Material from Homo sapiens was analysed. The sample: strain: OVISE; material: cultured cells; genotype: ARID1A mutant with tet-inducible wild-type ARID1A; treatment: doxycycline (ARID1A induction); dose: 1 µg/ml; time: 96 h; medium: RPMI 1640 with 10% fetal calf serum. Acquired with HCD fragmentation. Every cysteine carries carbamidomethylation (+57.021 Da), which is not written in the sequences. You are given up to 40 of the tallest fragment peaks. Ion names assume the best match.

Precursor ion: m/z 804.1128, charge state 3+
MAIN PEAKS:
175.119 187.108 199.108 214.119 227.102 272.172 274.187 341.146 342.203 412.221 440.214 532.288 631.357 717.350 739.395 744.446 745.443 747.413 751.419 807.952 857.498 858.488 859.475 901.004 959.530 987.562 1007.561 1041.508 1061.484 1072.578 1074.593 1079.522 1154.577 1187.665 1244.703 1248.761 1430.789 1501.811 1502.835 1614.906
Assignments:
| m/z | ion |
|---|---|
| 745.443 | y6 |
| 987.562 | y8 +LE |
| 1074.593 | y9 +S |
| 1187.665 | y10 +L |
| 1244.703 | y11 +G |
| 1430.789 | y12 +W |
| 1501.811 | y13 +A |
| 751.419 | y13++ |
| 1614.906 | y14 +I |
| 807.952 | y14++ |
| 857.498 | y15++ +V |
| 901.004 | y16++ +S |
| 1007.561 | y18++ +NV |
| 747.413 | y20+++ +PE |
| 341.146 | int. PEN |
| 440.214 | int. PENV |
Sequence: GLPENVSVIAWGLSLERPTMIK
Match confidence: 99%
Monoisotopic mass: 2409.3090 Da | Precursor error: +3.1 ppm | Share of listed intensity explained: 43% | Bond coverage: 12 of 21 | Source protein: Phenylalanine--tRNA ligase alpha subunit (FARSA, Q9Y285)